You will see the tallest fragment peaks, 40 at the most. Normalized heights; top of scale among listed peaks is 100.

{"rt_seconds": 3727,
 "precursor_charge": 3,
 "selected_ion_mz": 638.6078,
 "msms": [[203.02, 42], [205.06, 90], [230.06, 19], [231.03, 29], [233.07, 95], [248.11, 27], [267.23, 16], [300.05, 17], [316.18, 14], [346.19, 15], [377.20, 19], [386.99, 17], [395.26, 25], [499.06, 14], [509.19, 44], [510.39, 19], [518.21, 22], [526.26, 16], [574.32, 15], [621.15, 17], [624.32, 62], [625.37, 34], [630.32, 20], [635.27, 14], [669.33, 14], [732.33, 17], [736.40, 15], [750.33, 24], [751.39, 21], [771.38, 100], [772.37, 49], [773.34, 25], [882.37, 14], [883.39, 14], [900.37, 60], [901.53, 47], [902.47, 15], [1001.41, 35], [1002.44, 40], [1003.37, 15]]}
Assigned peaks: 248.11 y2; 395.26 y3; 509.19 y4; 624.32 y5; 771.38 y6; 900.37 y7; 1001.41 y8; 233.07 b2; 346.19 b3; 635.27 b6; 750.33 b7; 230.06 y2-H2O; 231.03 y2-NH3; 377.20 y3-H2O; 882.37 y7-H2O; 883.39 y7-NH3; 205.06 a2; 732.33 b7-H2O or y12-H2O^2; 625.37 y5 13C; 772.37 y6 13C
Proposed peptides: {"TMISDSDYTEFDNFTK": 0.99}
Cleavages seen: 11 of 15 | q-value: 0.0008 | Stretches of unproven order: T1-M2, S4-S6, T15-K16

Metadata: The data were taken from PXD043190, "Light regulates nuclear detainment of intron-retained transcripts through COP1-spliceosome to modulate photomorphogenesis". The sample was prepared from Arabidopsis thaliana. The sample: genotype: DCS6 overexpression (YFP tag); treatment: immunoprecipitation bait DCS6 (YFP tag). Enzymatic digestion was performed using trypsin. The measurements used Orbitrap Fusion as the mass spectrometer and HCD for fragmentation. Fragments were measured at unit resolution, so match them within 0.5 m/z.